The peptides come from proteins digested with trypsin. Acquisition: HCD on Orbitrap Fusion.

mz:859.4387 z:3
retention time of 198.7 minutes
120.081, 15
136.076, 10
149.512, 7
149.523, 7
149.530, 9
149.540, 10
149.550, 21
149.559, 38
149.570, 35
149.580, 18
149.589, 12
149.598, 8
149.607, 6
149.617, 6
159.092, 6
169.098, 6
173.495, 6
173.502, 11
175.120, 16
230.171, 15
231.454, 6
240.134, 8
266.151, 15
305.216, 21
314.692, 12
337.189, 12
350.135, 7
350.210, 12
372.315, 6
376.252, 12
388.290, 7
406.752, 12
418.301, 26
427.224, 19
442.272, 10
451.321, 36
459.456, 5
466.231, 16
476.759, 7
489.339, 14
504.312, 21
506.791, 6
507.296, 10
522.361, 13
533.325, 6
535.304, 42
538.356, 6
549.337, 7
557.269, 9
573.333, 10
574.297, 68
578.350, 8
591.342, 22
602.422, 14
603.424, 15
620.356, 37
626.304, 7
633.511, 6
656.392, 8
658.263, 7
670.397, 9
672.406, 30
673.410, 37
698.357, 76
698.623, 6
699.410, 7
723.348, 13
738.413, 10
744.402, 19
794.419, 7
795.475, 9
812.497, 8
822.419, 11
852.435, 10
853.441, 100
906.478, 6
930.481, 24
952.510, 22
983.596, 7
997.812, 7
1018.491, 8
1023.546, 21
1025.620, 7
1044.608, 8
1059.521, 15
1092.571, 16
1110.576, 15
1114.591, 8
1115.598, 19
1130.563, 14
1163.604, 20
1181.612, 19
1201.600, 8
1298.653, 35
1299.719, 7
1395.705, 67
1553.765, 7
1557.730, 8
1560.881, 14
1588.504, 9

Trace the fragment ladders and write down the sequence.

Given a precursor m/z of 859.4387 and a charge of 3+, the neutral mass equals 2575.294 Da.

y-ion series, C-terminus onward, starting at 19.018 (water plus a proton):
y1 175.120: +156.102 = R
y? 574.297: +399.177 = a gap that this step does not resolve
y? 744.402: +170.105 = a mass that would fit A + V, or G + L/I
y? 930.481: +186.079 = W
y? 1059.521: +129.040 = E
y? 1130.563: +71.042 = A
y? 1201.600: +71.037 = A
y? 1298.653: +97.053 = P
y? 1395.705: +97.052 = P
y? 1553.765: +158.060 = a mass that would fit A + S, or G + T
Between the last y ion and the whole peptide (MH+): 1022.54 = a gap that this step does not resolve

The b series is read from the N-terminus and starts from a proton (1.007):
b1 376.252: +375.245 = A with the terminal +304.21
b2 504.312: +128.060 = Q
b3 591.342: +87.030 = S
b4 738.413: +147.071 = F
b5 853.441: +115.028 = D
b6 952.510: +99.069 = V
b7 1023.546: +71.036 = A
b8 1110.576: +87.030 = S
b9 1181.612: +71.036 = A

These steps get as far as [TMTpro]-AQSFDVASAPPAAEW{170.105}{399.177}R, leaving the gaps open.

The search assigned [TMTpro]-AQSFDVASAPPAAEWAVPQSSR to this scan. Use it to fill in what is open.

170.105: AV, 170.106 by calculation
399.177: PQSS, 399.175 by calculation
Whole peptide: calculated 2575.299 Da, measured 2575.294.

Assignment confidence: 99%
Labelled peaks:
mz,ion
120.081,imm(F)
159.092,imm(W)
169.098,int AP
175.120,y1
240.134,int PAA
266.151,int APP
305.216,whole tag
337.189,y6(2+)
350.135,int SFD
376.252,b1
466.231,int PPAAE
504.312,b2
557.269,y5-17
573.333,b3-18
574.297,y5
591.342,b3
698.357,y13(2+)
738.413,b4
744.402,y7
853.441,b5
930.481,y8
952.510,b6
1023.546,b7
1059.521,y9
1092.571,b8-18
1110.576,b8
1130.563,y10
1163.604,b9-18
1181.612,b9
1201.600,y11
1298.653,y12
1395.705,y13
1553.765,y15